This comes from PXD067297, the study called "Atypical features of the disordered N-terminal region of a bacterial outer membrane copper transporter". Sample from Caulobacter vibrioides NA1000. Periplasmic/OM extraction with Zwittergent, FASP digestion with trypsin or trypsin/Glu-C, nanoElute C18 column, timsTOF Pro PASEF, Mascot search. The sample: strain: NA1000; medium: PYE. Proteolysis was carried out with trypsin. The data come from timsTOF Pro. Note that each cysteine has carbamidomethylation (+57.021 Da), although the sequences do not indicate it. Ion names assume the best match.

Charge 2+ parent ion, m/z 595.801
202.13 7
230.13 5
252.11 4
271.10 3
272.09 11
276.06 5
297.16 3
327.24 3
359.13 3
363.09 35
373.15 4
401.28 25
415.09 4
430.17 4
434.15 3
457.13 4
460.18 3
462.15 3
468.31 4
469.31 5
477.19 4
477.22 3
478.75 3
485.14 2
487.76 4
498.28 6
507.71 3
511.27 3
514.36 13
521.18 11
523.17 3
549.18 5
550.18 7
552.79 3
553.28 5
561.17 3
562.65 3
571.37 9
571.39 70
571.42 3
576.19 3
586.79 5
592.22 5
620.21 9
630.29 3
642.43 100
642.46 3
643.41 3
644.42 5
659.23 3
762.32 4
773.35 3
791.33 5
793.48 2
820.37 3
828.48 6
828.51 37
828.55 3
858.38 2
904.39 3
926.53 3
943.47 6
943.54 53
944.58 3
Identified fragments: 363.09 is b3, 373.15 is int. DWA, 401.28 is y3, 462.15 is int. CDW, 521.18 is a4, 549.18 is b4, 571.39 is y5, 586.79 is precursor-H2O²⁺, 592.22 is a5, 620.21 is b5, 642.43 is y6, 659.23 is b6-H2O, 828.51 is y7, 943.54 is y8
Candidates, best first:
* SCDWAGILLR	0.99
Molecular formula: C52H83N15O15S
Calculated mass: 1189.5914 Da
Intensity explained: 64%
Protein: Peptide chain release factor 2 (prfB, B8GWM3)
Protein positions: 136-145
Precursor neutral mass: 1189.587 Da
Peptide ends: one end was not made by the enzyme